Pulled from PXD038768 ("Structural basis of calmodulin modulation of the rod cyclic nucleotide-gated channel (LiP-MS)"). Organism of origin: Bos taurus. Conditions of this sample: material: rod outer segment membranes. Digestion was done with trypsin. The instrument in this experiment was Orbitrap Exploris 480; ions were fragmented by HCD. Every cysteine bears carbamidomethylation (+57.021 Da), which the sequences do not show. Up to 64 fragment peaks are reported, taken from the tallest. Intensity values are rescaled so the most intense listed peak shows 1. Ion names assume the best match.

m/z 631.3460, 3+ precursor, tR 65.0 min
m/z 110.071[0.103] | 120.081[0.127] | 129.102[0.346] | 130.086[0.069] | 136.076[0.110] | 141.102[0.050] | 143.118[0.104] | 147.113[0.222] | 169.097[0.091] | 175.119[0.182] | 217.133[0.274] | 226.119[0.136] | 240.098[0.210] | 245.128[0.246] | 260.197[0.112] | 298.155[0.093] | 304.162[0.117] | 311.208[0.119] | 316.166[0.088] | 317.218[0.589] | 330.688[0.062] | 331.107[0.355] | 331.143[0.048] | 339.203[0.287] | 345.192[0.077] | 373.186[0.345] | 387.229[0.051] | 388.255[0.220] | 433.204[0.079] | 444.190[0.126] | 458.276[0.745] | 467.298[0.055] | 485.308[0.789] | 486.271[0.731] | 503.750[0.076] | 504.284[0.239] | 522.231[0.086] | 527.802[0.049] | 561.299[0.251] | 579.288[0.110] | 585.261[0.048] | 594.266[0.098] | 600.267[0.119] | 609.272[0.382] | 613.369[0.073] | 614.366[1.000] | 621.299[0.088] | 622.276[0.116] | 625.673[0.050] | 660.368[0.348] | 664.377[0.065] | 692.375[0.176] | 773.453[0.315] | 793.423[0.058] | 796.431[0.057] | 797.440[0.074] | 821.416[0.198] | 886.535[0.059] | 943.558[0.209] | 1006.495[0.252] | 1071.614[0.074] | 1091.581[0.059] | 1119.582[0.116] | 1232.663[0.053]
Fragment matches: 136.076 (immonium Y); 175.119 (y1); 304.162 (y2); 330.688 (y5++); 387.229 (y6++); 433.204 (y3); 503.750 (b9++); 527.802 (y9-NH3++); 561.299 (y4); 579.288 (b5); 625.673 (parent-NH3+++); 660.368 (y5); 664.377 (a6); 692.375 (b6); 773.453 (y6); 793.423 (a7); 821.416 (b7); 886.535 (y7); 943.558 (y8); 1006.495 (b9); 1071.614 (y9); 1091.581 (a10); 1119.582 (b10); 1232.663 (b11)
Matches:
1. TRTGYLEQGLLVKEER: 99%
Modifications: none; Theoretical neutral mass: 1891.0163 Da; Precursor error: -0.1 ppm; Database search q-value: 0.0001; From protein: Cyclic nucleotide-gated channel alpha-1 (CNGA1, Q00194); Location: 217-232; Organism: Bos taurus; Observed mass: 1891.016 Da